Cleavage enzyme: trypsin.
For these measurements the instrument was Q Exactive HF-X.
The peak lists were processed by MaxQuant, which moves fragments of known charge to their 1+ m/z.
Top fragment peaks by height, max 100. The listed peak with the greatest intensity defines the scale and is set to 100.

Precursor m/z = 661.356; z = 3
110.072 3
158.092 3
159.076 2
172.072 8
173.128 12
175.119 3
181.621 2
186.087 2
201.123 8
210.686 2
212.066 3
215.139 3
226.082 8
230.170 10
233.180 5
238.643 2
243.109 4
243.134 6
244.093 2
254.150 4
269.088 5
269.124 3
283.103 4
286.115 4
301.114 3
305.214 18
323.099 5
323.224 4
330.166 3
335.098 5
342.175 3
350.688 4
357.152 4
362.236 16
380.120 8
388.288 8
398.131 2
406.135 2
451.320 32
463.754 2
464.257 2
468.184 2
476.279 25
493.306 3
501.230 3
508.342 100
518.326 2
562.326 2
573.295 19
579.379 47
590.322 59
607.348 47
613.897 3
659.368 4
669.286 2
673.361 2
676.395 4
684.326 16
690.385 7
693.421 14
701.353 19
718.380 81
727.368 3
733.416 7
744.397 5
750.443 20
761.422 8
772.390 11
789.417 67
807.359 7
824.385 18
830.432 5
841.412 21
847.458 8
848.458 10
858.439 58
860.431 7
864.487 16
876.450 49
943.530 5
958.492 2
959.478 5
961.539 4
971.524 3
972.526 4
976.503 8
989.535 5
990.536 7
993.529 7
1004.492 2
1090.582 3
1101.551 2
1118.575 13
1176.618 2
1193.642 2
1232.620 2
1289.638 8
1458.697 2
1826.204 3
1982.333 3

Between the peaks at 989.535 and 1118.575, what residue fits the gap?
The gap equals 129.040 and corresponds to glutamate (E), which has a residue mass of 129.043.

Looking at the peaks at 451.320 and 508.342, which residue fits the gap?
A gap of 57.022 fits glycine (G), residue mass 57.021.

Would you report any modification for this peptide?
Yes, it has a TMTpro tag on the N-terminus and a TMTpro tag on K14.

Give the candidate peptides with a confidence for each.
[TMTpro]-GNNQASLENGNAGK[TMTpro]
Confidence in the match: firm

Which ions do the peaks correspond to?
int. NA-28 = 158.092; int. AS = 159.076; int. NG = 172.072; int. SL-28 = 173.128; int. NA = 186.087; int. SL = 201.123; int. LE-28 = 215.139; int. EN-18 = 226.082; int. NQ = 243.109; int. LE = 243.134; int. EN = 244.093; int. ENG-18 = 283.103; int. NGN = 286.115; int. ENG = 301.114; whole tag = 305.214; int. SLE = 330.166; int. NNQ = 357.152; b1 = 362.236; y1 = 451.320; b2 = 476.279; y2 = 508.342; a3 = 562.326; b3-17 = 573.295; y3 = 579.379; b3 = 590.322; y4-17 = 676.395; a4 = 690.385; y4 = 693.421; b4-17 = 701.353; b4 = 718.380; y5-17 = 733.416; y5 = 750.443; a5 = 761.422; b5-17 = 772.390; b5 = 789.417; y6-17 = 847.458; a6 = 848.458; b6-18 = 858.439; y6 = 864.487; b6 = 876.450; a7 = 961.539; b7-18 = 971.524; b7-18 isotope = 972.526; y7-17 = 976.503; b7 = 989.535; y7 = 993.529; a8 = 1090.582; b8-17 = 1101.551; b8 = 1118.575; y9-17 = 1176.618; y9 = 1193.642; b9 = 1232.620; b10 = 1289.638

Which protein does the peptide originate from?
Superoxide dismutase [Cu-Zn] (SOD3, A0A9F2NWJ4), residues 193 to 206.

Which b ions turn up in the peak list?
b1, b2, b3, b4, b5, b6, b7, b8, b9 and b10.